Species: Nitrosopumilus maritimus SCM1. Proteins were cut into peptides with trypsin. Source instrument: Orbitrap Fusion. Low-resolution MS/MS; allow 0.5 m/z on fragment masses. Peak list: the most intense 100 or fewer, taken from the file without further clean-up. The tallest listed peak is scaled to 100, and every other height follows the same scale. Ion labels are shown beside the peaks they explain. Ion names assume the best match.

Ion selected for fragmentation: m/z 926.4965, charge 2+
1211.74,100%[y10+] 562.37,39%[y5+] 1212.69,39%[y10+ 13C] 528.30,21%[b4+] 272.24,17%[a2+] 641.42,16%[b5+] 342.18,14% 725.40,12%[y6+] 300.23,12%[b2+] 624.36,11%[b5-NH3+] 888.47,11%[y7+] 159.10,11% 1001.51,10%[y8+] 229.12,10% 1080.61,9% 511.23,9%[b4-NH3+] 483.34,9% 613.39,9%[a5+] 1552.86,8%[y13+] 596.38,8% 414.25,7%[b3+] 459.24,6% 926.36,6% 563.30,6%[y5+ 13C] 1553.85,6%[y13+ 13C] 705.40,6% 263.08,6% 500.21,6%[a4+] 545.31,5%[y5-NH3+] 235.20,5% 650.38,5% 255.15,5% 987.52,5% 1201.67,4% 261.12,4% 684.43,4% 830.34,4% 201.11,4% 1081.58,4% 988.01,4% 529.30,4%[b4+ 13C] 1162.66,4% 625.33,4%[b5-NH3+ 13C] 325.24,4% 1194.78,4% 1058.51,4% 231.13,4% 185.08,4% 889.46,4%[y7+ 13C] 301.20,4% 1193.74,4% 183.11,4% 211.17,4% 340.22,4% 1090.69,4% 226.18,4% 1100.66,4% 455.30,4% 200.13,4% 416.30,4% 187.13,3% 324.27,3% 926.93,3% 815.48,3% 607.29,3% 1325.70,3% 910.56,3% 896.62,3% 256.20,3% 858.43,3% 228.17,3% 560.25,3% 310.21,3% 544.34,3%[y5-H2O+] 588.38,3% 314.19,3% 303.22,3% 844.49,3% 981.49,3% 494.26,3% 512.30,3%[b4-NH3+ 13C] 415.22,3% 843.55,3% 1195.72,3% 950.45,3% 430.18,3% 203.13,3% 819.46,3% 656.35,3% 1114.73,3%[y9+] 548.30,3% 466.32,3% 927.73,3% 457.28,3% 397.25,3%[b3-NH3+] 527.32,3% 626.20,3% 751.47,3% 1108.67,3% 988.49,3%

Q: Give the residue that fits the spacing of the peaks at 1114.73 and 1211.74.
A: Measured gap 97.01 versus residue mass 97.05: a match to proline (P).

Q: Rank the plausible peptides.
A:
* WINNIPIIYYPNGFK [confident]

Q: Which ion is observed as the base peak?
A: Peak m/z 1211.74 -> y10+: the last 10 residues (PIIYYPNGFK), charge 1+.

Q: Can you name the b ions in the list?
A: b2, b3, b4 and b5.

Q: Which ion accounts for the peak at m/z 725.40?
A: The m/z 725.40 peak is y6+, meaning the last 6 residues (YPNGFK), charge 1+.

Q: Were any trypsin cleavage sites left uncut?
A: Missed cleavages: none.